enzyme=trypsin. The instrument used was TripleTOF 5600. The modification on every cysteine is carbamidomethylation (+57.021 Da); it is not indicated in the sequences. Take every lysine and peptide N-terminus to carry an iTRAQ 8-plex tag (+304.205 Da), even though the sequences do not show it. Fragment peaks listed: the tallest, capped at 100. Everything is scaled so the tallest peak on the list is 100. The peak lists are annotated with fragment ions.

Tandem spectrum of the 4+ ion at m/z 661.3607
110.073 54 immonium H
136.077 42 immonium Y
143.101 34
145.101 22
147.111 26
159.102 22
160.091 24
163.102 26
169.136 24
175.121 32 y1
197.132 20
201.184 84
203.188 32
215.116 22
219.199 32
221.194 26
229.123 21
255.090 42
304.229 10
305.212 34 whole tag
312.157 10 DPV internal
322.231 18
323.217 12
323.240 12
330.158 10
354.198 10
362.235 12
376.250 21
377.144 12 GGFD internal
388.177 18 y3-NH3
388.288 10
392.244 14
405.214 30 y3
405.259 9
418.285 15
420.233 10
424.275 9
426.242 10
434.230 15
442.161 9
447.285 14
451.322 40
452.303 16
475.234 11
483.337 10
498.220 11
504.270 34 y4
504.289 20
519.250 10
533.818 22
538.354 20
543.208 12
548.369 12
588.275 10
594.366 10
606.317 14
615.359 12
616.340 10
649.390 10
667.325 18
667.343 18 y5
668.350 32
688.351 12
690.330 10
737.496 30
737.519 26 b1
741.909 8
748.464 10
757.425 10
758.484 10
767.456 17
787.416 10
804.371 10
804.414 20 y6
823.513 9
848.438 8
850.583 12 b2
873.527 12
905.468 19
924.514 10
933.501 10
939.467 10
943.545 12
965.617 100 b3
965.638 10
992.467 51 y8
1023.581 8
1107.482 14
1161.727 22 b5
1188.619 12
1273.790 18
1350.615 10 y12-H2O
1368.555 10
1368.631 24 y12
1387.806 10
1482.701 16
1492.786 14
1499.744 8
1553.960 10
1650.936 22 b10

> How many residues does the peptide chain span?
18 residues.

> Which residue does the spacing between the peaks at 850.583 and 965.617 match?
The spacing comes out at 115.034. That corresponds to aspartate (D), residue mass 115.027.

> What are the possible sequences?
KIDPVLGGFDSTHYVTER (prob. 99%)

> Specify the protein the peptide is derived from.
Prolyl endopeptidase (Ahy_B09g099617, A0A444XV98), residues 492 to 509; it is shared, with other genes numbering 1.

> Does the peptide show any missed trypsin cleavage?
1, located after K1.

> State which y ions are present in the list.
y1, y3, y4, y5, y6, y8 and y12.